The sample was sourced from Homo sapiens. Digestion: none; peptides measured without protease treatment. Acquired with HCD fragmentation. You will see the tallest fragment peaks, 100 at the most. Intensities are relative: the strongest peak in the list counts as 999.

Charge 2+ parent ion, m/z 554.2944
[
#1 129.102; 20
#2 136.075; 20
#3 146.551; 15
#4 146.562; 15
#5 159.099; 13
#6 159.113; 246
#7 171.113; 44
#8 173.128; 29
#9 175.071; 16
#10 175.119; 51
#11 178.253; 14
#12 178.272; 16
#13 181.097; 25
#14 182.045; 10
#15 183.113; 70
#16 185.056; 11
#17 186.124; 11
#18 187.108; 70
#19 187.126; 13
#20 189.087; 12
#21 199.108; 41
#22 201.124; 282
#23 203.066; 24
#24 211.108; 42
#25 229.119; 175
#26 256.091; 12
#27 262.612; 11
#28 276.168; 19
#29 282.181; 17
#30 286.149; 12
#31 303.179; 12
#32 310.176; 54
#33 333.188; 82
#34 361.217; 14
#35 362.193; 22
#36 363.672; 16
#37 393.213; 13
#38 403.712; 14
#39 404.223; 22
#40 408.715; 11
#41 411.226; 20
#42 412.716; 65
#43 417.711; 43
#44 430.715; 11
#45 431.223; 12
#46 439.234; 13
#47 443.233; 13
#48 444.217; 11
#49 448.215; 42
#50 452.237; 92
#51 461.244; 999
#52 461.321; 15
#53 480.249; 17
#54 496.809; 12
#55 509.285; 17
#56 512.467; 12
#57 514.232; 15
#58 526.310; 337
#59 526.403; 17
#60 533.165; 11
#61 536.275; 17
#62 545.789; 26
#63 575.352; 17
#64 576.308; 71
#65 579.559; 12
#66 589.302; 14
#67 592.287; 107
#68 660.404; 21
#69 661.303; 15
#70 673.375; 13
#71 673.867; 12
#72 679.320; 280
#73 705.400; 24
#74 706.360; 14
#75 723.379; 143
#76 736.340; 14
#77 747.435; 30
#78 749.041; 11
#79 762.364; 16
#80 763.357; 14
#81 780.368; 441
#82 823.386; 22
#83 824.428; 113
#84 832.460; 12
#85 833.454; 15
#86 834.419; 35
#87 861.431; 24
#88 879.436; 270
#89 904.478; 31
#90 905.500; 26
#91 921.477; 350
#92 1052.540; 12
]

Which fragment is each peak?
175.12 (y1 +R), 276.17 (y2 +T), 333.19 (y3 +G), 448.22 (y4 +D), 576.31 (y5 +K), 723.38 (y6 +F), 362.19 (y6^2+), 824.43 (y7 +T), 412.72 (y7^2+), 921.48 (y8 +P), 461.24 (y8^2+), 187.11 (b2 +SV), 403.71 (y7-H2O^2+), 452.24 (y8-H2O^2+), 159.11 (a2), 171.11 (int PT-CO), 181.10 (int PT-H2O), 199.11 (int PT), 589.30 (int PTFKD)

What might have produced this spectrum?
SVPTFKDGTR
Confidence: confident
Looks chimeric with: EVVTSMGTQR, 2+, precursor 554.28. Ions: 229.12 (b2), 303.18 (y2), 404.22 (y3), 592.29 (y5), 679.32 (y6), 780.37 (y7), 879.44 (y8)